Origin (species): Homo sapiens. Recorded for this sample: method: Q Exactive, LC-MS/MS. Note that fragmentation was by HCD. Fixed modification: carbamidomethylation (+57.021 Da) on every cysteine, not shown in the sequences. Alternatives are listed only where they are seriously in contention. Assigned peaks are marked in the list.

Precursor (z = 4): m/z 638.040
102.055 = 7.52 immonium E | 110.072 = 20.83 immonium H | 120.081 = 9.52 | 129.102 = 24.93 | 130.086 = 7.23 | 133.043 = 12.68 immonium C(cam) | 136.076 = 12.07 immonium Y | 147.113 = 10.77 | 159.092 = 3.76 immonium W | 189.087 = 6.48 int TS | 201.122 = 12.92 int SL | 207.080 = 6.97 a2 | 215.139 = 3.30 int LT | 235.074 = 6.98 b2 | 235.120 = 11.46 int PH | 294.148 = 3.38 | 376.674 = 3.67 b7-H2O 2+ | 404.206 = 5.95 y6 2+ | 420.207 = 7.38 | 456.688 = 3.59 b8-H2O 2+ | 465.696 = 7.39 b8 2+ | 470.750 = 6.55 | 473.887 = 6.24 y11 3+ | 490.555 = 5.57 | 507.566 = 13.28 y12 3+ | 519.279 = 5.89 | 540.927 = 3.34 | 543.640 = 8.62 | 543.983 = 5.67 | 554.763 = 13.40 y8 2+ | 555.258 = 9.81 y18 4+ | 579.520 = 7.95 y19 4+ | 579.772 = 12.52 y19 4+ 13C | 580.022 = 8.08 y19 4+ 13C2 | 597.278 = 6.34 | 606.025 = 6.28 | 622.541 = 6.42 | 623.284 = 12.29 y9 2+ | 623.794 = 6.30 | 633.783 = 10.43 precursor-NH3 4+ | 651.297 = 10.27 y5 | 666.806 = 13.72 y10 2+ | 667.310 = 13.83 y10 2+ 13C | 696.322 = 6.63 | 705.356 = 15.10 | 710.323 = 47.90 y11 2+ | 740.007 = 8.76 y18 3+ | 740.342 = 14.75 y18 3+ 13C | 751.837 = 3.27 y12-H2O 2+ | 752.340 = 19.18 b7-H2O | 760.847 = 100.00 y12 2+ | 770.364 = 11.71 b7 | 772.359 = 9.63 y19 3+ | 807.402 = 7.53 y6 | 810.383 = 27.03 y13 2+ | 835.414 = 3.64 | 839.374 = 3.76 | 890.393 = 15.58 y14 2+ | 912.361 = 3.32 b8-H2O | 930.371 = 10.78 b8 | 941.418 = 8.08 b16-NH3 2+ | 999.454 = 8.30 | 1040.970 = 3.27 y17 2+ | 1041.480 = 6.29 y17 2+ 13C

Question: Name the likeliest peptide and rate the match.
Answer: M(ox)SPHSLTCVTSSHWDRPYSRE [0.99]